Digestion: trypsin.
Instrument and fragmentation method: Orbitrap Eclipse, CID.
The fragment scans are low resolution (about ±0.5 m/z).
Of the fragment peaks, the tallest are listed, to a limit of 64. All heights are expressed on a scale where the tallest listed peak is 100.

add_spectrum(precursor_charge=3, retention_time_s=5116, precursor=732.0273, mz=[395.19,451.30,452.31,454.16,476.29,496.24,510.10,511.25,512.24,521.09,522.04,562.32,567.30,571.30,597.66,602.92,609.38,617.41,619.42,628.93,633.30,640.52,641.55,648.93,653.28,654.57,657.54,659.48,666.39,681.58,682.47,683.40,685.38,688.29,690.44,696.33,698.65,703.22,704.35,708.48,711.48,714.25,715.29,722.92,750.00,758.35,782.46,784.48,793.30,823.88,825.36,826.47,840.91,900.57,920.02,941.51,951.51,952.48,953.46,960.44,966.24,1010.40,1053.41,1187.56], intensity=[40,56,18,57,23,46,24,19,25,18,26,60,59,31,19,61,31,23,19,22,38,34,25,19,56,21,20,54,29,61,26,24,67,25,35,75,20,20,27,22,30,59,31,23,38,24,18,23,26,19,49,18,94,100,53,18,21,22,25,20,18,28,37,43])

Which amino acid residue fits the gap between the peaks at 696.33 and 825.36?
The distance between the peaks is 129.03, which fits the residue mass of glutamate (E), 129.04.

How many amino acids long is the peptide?
Residues: 16.

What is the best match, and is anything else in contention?
(+304.21)-FDVDC(+57.02)TVDIESLTGYR [secure]

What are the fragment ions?
395.19 = y3 | 496.24 = y4 | 567.30 = b2 | 609.38 = y5 | 628.93 = b8 2+ | 666.39 = b3 | 685.38 = b9 2+ | 696.33 = y6 | 750.00 = b10 2+ | 784.48 = b11-H2O 2+ | 793.30 = b11 2+ | 825.36 = y7 | 826.47 = y7 isotope | 840.91 = b12-H2O 2+ | 900.57 = b13 2+ | 920.02 = b14-H2O 2+ | 941.51 = b5 | 1010.40 = b15 2+ | 1053.41 = y9

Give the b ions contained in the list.
b2, b3, b5, b8, b9, b10, b11, b13 and b15.

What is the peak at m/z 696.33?
The peak at m/z 696.33 is y6: the last 6 residues (SLTGYR), charge 1+.

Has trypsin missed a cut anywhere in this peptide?
No, none.